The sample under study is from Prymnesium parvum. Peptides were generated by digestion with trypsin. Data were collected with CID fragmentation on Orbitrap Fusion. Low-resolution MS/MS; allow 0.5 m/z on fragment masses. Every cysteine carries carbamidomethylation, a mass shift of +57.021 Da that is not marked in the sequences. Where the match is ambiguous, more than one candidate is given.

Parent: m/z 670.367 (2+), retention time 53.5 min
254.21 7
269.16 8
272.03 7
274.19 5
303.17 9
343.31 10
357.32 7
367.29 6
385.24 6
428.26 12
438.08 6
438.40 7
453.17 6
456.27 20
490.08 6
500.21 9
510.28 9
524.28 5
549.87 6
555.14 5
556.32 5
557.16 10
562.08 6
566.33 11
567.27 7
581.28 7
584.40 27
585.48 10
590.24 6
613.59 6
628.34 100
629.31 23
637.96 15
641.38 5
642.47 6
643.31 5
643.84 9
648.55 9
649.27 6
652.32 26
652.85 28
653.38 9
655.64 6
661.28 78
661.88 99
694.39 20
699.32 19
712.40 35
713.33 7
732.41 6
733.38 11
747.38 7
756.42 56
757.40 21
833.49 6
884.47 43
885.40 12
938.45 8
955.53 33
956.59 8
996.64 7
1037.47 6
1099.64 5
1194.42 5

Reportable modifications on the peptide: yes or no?
Modifications to report: none.

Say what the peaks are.
628.34 y5; 661.28 parent-H2O++; 756.42 y7; 884.47 y8; 712.40 b8; 955.53 y9; 584.40 b6; 629.31 y5 isotope; 757.40 y7 isotope; 694.39 b8-H2O; 456.27 b5; 699.32 y6; 885.40 y8 isotope; 428.26 a5; 566.33 b6-H2O; 585.48 b6 isotope; 303.17 y2; 956.59 y9 isotope; 272.03 b3; 357.32 a4; 254.21 b3-H2O; 438.40 b5-H2O; 713.33 b8 isotope; 367.29 b4-H2O; 1037.47 b11; 556.32 a6; 641.38 b7

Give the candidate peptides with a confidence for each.
LSALAQGAPEVQR
Reliability: 0.99

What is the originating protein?
Magnesium transporter (AB1Y20_023432, A0AB34JD86), residues 143 to 155.

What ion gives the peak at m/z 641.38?
The ion at m/z 641.38 is b7, corresponding to the first 7 residues (LSALAQG), charge 1+.

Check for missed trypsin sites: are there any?
No, none.